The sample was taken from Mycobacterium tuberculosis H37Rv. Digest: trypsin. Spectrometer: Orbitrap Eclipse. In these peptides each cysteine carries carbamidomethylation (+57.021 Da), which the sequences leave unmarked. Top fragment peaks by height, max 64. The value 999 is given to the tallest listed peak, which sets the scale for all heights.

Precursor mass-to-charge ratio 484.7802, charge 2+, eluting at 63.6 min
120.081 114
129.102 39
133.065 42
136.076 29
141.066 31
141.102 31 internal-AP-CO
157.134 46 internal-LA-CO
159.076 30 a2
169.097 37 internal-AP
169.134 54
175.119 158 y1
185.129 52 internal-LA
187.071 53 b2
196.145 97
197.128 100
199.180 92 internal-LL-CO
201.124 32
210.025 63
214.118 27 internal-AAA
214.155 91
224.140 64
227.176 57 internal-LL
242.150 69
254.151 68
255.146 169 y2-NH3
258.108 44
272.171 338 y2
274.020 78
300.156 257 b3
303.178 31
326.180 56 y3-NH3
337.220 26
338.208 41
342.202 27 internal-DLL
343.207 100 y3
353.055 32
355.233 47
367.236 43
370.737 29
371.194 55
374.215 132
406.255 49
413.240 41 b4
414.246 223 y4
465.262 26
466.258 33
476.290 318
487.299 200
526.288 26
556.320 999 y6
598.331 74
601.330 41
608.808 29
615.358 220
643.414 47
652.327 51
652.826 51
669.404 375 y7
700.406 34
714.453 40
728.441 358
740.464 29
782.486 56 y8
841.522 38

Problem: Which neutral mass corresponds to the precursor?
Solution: In daltons, 967.546, from (m/z − 1.00728) × 2.

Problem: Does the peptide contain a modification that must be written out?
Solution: No, none.

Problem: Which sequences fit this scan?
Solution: {"ADLLAAAAPR": "high, 99%"}
Likely co-fragmented peptide: QLLQLAQR/2 at m/z 485.30, with b2 at 242.150, y2 at 303.178, b3 at 355.233, y3 at 374.215, y4 at 487.299, y5 at 615.358, y6 at 728.441, y7 at 841.522